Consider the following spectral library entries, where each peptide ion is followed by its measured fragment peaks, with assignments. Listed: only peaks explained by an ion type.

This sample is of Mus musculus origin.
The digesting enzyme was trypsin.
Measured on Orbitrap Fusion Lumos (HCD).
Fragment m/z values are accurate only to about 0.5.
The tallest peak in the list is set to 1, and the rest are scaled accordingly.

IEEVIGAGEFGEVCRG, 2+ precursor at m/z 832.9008
215.2 <0.22> a_2+
226.2 <0.15> b_2-NH3+
243.2 <0.41> b_2+
318.2 <0.07> y_3-NH3+
335.2 <0.09> y_3+
344.3 <0.05> a_3+
354.2 <0.05> b_3-H2O+
372.2 <0.57> b_3+
373.2 <0.12> b_3+ isotope
417.2 <0.06> y_4-NH3+
434.3 <0.12> y_4+
443.2 <0.11> a_4+
471.2 <0.18> b_4+
472.2 <0.07> b_4+ isotope
563.2 <0.06> y_5+
603.3 <0.06> y_6-NH3+
620.3 <0.14> y_6+
767.4 <0.25> y_7+
768.3 <0.07> y_7+ isotope
769.3 <0.08> b_8+
896.4 <0.07> y_8+
953.4 <0.39> y_9+
954.5 <0.14> y_9+ isotope
1024.5 <0.21> y_10+
1025.5 <0.08> y_10+ isotope
1081.5 <1.00> y_11+
1082.5 <0.28> y_11+ isotope
1194.6 <0.52> y_12+
1195.6 <0.19> y_12+ isotope
1293.6 <0.11> y_13+
1422.7 <0.08> y_14+
Estimated confidence: 0.99

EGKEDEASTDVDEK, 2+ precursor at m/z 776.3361
147.1 <0.25> y_1+
258.1 <0.24> y_2-H2O+
276.2 <0.41> y_2+
315.1 <0.12> b_3+
391.2 <0.44> y_3+
392.2 <0.10> y_3+ isotope
426.2 <0.41> b_4-H2O+
444.2 <0.23> b_4+
490.3 <0.45> y_4+
491.3 <0.12> y_4+ isotope
541.2 <0.21> b_5-H2O+
559.2 <0.12> b_5+
605.3 <0.11> y_5+
670.4 <0.11> b_6-H2O+
683.5 <0.32> y_12++
688.3 <0.17> b_6+
706.3 <0.17> y_6+
741.3 <0.14> b_7-H2O+
767.6 <1.00> prec-H2O++
793.4 <0.51> y_7+
794.4 <0.22> y_7+ isotope
828.4 <0.11> b_8-H2O+
864.4 <0.42> y_8+
865.5 <0.20> y_8+ isotope
975.5 <0.11> y_9-H2O+
993.5 <0.23> y_9+
1044.4 <0.12> b_10-H2O+
1062.4 <0.09> b_10+
1091.5 <0.09> y_10-NH3+
1108.5 <0.41> y_10+
1109.5 <0.28> y_10+ isotope
1219.6 <0.07> y_11-H2O+
1237.6 <0.35> y_11+
1238.5 <0.23> y_11+ isotope
1258.6 <0.11> b_12-H2O+
1259.5 <0.12> b_12-NH3+
1260.6 <0.08> b_12-NH3+ isotope
1276.5 <0.08> b_12+
Estimated confidence: 0.99